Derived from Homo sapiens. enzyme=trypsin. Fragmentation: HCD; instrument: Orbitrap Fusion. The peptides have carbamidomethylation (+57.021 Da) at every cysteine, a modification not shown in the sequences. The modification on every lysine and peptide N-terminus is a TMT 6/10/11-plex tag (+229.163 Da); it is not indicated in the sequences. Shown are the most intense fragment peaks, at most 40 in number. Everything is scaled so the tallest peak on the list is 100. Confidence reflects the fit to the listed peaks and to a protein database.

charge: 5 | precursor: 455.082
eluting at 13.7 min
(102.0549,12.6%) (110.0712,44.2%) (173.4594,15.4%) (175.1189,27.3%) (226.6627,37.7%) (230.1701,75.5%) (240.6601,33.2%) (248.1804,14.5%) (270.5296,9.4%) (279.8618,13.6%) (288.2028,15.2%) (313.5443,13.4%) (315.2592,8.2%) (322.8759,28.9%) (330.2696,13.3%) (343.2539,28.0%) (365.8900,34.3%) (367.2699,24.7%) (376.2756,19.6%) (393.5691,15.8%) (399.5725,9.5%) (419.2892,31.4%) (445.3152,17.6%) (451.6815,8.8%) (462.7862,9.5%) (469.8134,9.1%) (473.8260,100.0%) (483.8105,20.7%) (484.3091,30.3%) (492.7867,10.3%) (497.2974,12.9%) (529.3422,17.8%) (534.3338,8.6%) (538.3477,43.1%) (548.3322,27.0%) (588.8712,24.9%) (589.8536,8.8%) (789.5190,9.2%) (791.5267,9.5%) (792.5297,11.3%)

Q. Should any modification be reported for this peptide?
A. No, none.

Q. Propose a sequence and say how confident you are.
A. LHKEETEGGVKK [0.99]

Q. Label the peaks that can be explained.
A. 473.8260 is y5++, 230.1701 is whole tag, 110.0712 is imm. H, 538.3477 is y6++, 365.8900 is b5+++, 240.6601 is b2++, 419.2892 is b3++, 322.8759 is b4+++, 343.2539 is b1+, 548.3322 is b5++, 588.8712 is y7++, 367.2699 is y2++, 483.8105 is b4++, 376.2756 is y1+, 529.3422 is y6-H2O++, 445.3152 is y4++, 279.8618 is b3+++, 102.0549 is imm. E, 399.5725 is b6+++, 451.6815 is p-NH3^5, 589.8536 is b6-H2O++, 315.2592 is a1+

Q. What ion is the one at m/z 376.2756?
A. It is y1+ at m/z 376.2756: the last residue (K), charge 1+.

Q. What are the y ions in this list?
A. y1, y2, y4, y5, y6 and y7.